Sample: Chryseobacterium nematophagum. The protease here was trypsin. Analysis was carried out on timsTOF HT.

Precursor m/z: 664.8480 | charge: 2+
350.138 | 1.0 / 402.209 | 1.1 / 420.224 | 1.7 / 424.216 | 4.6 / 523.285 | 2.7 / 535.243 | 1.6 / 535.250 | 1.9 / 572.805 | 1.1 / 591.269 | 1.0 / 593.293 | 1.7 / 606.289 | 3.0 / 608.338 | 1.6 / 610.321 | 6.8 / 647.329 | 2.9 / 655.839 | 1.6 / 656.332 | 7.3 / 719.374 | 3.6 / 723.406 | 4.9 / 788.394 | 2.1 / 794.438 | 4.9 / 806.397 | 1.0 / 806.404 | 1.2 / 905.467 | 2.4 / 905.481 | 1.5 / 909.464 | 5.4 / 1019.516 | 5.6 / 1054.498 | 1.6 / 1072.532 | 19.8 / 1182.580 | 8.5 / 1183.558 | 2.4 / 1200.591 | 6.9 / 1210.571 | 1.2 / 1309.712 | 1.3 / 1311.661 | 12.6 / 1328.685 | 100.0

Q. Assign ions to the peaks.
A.
- 424.216: y3 +NYK
- 523.285: y4 +V
- 610.321: y5 +S
- 723.406: y6 +L
- 794.438: y7 +A
- 909.464: y8 +D
- 1072.532: y9 +Y
- 1200.591: y10 +Q
- 420.224: b3 +KQY
- 535.250: b4 +D
- 606.289: b5 +A
- 719.374: b6 +L
- 806.404: b7 +S
- 905.467: b8 +V
- 1019.516: b9 +N
- 1182.580: b10 +Y
- 593.293: y5-NH3
- 1183.558: y10-NH3
- 402.209: b3-H2O
- 788.394: b7-H2O
- 655.839: precursor-H2O^2
- 656.332: precursor-NH3^2
- 1328.685: precursor
- 350.138: int YDA

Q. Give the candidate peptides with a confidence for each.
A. KQYDALSVNYK
Confidence: 0.99